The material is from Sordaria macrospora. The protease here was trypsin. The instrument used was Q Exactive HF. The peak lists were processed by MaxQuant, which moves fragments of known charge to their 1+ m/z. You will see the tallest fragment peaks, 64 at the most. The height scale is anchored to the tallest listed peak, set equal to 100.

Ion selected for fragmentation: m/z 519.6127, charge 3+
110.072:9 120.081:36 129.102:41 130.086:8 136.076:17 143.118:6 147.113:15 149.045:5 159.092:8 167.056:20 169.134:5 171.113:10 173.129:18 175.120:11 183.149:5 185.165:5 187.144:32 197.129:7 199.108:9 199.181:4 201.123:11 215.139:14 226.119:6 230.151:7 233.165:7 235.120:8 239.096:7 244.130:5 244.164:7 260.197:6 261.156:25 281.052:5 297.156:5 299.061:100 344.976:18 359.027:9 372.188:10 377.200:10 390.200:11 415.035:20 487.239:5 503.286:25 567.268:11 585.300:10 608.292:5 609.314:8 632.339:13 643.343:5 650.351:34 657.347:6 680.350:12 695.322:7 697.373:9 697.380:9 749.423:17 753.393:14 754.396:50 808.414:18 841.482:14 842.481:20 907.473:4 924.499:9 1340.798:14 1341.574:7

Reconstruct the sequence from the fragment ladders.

The neutral mass calculated from the precursor m/z 519.6127 and charge 3+ is 1555.816 Da.

We read the y series from the C-terminus, starting from water plus a proton (19.018):
y1 147.113: +128.095 = K
y2 261.156: +114.043 = N
y3 390.200: +129.044 = E
y4 503.286: +113.086 = L/I
y5 650.351: +147.065 = F
y6 749.423: +99.072 = V
MH+ minus the last y ion: 807.40 = an unassigned stretch

b-ion ladder, read starting at the N-terminus, from a single proton (1.007):
b? 609.314: +608.307 = an unassigned stretch
b? 680.350: +71.036 = A
b? 808.414: +128.064 = Q
b? 907.473: +99.059 = V

So far the sequence reads {608.307}AQVFLENK, with masses in place of the unread parts. Any L could be I.

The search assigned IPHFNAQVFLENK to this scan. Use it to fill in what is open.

608.307 Da is IPHFN, whose residues add up to 608.307.
Its calculated mass is 1555.815 Da, and the precursor gives 1555.816.

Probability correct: 99%
Peaks accounted for: 147.113 y1, 261.156 y2, 390.200 y3, 503.286 y4, 650.351 y5, 749.423 y6, 609.314 b5, 680.350 b6, 808.414 b7, 907.473 b8, 129.102 y1-H2O, 130.086 y1-NH3, 244.130 y2-NH3, 372.188 y3-H2O, 632.339 y5-H2O, 183.149 a2, 567.268 internal-PHFNA, 695.322 internal-PHFNAQ, 110.072 immonium H, 120.081 immonium F